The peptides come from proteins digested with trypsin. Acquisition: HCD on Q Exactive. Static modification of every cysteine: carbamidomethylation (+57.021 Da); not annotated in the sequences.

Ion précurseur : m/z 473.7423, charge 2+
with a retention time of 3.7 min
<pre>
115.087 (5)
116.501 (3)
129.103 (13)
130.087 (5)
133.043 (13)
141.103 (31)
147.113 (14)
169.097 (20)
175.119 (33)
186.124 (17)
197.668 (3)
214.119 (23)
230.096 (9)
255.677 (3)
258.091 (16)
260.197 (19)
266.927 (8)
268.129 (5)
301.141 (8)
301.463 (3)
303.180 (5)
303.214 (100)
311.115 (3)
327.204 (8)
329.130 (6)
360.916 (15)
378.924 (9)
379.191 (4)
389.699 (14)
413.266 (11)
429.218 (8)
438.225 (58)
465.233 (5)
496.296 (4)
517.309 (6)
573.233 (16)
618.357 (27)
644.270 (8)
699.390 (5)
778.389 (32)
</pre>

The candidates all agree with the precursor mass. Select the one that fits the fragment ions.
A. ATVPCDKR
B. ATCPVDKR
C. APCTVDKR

(C)

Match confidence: 99%
Peak identities: {"303.214": "y2", "438.225": "y7++", "175.119": "y1", "778.389": "y6", "141.103": "a2", "618.357": "y5", "169.097": "b2", "573.233": "int PCTVD", "258.091": "int PC", "389.699": "y6++", "133.043": "imm C(cam)", "230.096": "int PC-CO", "429.218": "y7-H2O++", "644.270": "b6", "329.130": "b3", "517.309": "y4", "465.233": "precursor-NH3++", "311.115": "b3-H2O"}